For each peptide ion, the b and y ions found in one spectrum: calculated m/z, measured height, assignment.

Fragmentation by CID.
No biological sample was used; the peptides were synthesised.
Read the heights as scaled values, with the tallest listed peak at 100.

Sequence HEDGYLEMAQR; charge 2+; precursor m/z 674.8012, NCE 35
267.109 20 b2
303.178 2 y2
358.156 1 b6^2+
374.195 5 y6^2+
374.215 5 y3
382.136 10 b3
422.677 1 b7^2+
439.157 1 b4
484.237 1 y8^2+
488.197 1 b8^2+
505.255 22 y4
523.716 1 b9^2+
602.221 15 b5
606.272 1 y10^2+
634.298 21 y5
715.305 12 b6
747.382 27 y6
844.347 17 b7
910.445 6 y7
967.467 47 y8
975.388 8 b8
1046.425 5 b9
1082.494 100 y9
1174.483 7 b10
1211.536 39 y10

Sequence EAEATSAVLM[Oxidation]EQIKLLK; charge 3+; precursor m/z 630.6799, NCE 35
187.144 1 y3^2+
201.087 5 b2
251.192 1 y4^2+
260.197 1 y2
330.130 1 b3
371.763 1 y6^2+
373.281 1 y3
401.167 1 b4
436.284 1 y7^2+
501.376 1 y4
502.214 1 b5
509.802 8 y8^2+
566.344 15 y9^2+
589.246 1 b6
614.460 5 y5
615.878 29 y10^2+
651.397 21 y11^2+
660.284 1 b7
694.913 95 y12^2+
742.519 4 y6
745.437 100 y13^2+
759.352 2 b8
759.379 2 b14^2+
780.955 45 y14^2+
845.476 17 y15^2+
872.464 3 b16^2+
880.995 1 y16^2+
1019.471 1 b10
1131.681 2 y9
1148.514 1 b11
1388.818 1 y12

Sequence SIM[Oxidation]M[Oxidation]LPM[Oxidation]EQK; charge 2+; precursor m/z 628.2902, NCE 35
201.123 6 b2
275.171 2 y2
324.655 3 y5^2+
348.159 12 b3
381.197 3 y6^2+
404.214 5 y3
454.714 5 y7^2+
495.194 8 b4
528.232 100 y8^2+
584.774 24 y9^2+
608.278 38 b5
648.302 63 y5
705.331 7 b6
761.386 18 y6
852.366 12 b7
908.422 26 y7
981.409 8 b8
1055.457 9 y8
1109.468 12 b9
1168.541 2 y9

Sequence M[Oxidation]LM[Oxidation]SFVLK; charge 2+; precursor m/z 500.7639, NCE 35
147.113 5 y1
260.197 21 y2
261.127 21 b2
297.186 1 y5^2+
359.265 18 y3
370.704 8 y6^2+
408.162 17 b3
427.246 18 y7^2+
495.194 6 b4
506.334 5 y4
593.366 46 y5
642.263 10 b5
740.401 100 y6
741.331 45 b6
853.485 20 y7
854.415 24 b7

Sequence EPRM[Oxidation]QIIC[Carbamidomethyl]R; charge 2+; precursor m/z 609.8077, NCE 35
175.119 1 y1
227.103 1 b2
281.163 1 y4^2+
335.150 1 y2
345.192 1 y5^2+
383.204 1 b3
386.195 1 b6^2+
442.737 1 b7^2+
448.234 1 y3
496.760 2 y7^2+
522.752 1 b8^2+
530.239 1 b4
545.286 100 y8^2+
561.318 1 y4
658.298 1 b5
689.376 1 y5
771.382 1 b6
836.412 1 y6
884.466 1 b7
992.513 1 y7
1044.496 1 b8
1089.566 1 y8

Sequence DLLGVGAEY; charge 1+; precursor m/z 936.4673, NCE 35
311.124 1 y2
342.202 1 b3
382.161 1 y3
399.224 7 b4
439.182 2 y4
498.292 29 b5
538.251 9 y5
555.314 8 b6
595.272 38 y6
626.351 41 b7
708.356 25 y7
755.393 100 b8
821.440 1 y8

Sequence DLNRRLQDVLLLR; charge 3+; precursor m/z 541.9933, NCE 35
175.119 13 y1
201.147 12 y3^2+
229.118 2 b2
250.135 1 b4^2+
288.203 5 y2
307.223 1 y5^2+
328.185 7 b5^2+
343.161 1 b3
401.287 16 y3
448.757 29 b7^2+
485.308 1 y8^2+
499.262 5 b4
506.270 100 b8^2+
514.371 36 y4
555.804 8 b9^2+
563.359 11 y9^2+
612.346 30 b10^2+
613.440 85 y5
641.409 3 y10^2+
655.363 20 b5
668.888 56 b11^2+
698.431 1 y11^2+
725.430 76 b12^2+
728.466 21 y6
768.448 1 b6
856.525 7 y7
896.506 1 b7
969.609 4 y8
1011.533 1 b8
1110.601 1 b9
1125.710 1 y9
1336.770 1 b11

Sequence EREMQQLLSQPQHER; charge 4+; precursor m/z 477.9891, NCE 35
175.119 2 y1
190.431 1 y4^3+
208.100 1 b3^2+
221.114 1 y3^2+
222.782 1 y5^3+
273.621 1 b4^2+
285.143 1 y4^2+
286.151 1 b2
294.479 2 y7^3+
304.162 2 y2
332.174 7 y8^3+
333.670 4 y5^2+
337.650 14 b5^2+
369.868 11 y9^3+
397.699 4 y6^2+
401.679 26 b6^2+
412.555 57 y10^3+
415.194 5 b3
441.215 66 y7^2+
441.220 66 y3
455.241 9 y11^3+
458.221 37 b7^2+
497.757 100 y8^2+
514.763 15 b8^2+
535.932 2 b13^3+
541.935 1 y13^3+
546.234 7 b4
554.299 77 y9^2+
558.279 5 b9^2+
569.279 2 y4
578.946 3 b14^3+
593.969 3 y14^3+
618.328 35 y10^2+
666.332 5 y5
670.835 1 b11^2+
674.293 5 b5
682.357 2 y11^2+
794.390 1 y6
802.351 4 b6
803.394 3 b13^2+
812.399 1 y13^2+
881.422 1 y7
915.435 2 b7

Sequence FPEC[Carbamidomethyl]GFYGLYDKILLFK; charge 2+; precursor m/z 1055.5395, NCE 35
294.181 1 y2
374.171 8 b3
407.265 17 y3
520.313 29 y8^2+
520.349 29 y4
534.202 7 b4
591.223 13 b5
605.366 2 y10^2+
633.433 17 y5
686.897 2 y11^2+
738.292 20 b6
739.326 4 b12^2+
760.432 3 y12^2+
761.528 47 y6
788.942 5 y13^2+
795.869 7 b13^2+
868.958 78 y14^2+
876.555 19 y7
901.355 28 b7
908.953 8 b15^2+
933.479 54 y15^2+
958.376 10 b8
982.005 100 y16^2+
982.487 100 b16^2+
1039.619 40 y8
1071.460 24 b9
1152.703 15 y9
1209.724 94 y10
1234.524 18 b10
1349.551 58 b11
1372.787 71 y11
1477.646 13 b12
1519.856 15 y12
1576.877 34 y13
1590.730 27 b13
1703.814 34 b14
1736.908 18 y14
1816.898 38 b15
1865.951 10 y15
1963.003 1 y16
1963.966 5 b16

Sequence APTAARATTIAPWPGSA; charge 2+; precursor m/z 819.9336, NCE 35
234.108 1 y3
270.145 1 b3
331.161 31 y4
341.182 1 b4
412.219 1 b5
477.772 1 b10^2+
513.291 1 b11^2+
517.241 3 y5
561.817 1 b12^2+
568.320 1 b6
614.293 41 y6
614.328 41 y12^2+
639.357 1 b7
654.857 1 b13^2+
685.330 95 y7
685.365 95 y14^2+
703.383 2 b14^2+
731.894 3 b15^2+
735.889 1 y15^2+
740.405 6 b8
775.410 11 b16^2+
784.415 1 y16^2+
798.414 4 y8
841.453 4 b9
899.462 4 y9
954.537 100 b10
1000.510 1 y10
1025.574 63 b11
1071.547 1 y11
1122.627 2 b12
1227.648 1 y12
1298.685 1 y13
1308.706 52 b13
1369.722 1 y14

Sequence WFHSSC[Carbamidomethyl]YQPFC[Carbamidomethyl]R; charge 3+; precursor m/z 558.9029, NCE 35
175.119 2 y1
236.111 1 b3^2+
241.613 1 y3^2+
290.139 16 y4^2+
323.143 1 b5^2+
335.150 3 y2
403.158 3 b6^2+
435.700 3 y6^2+
471.214 3 b3
482.218 8 y3
484.690 9 b7^2+
515.715 7 y7^2+
548.719 80 b8^2+
558.246 1 b4
579.271 100 y4
597.245 1 b9^2+
645.278 1 b5
671.277 1 y10^2+
707.329 5 y5
805.309 4 b6
870.393 3 y6
968.372 3 b7
1096.431 3 b8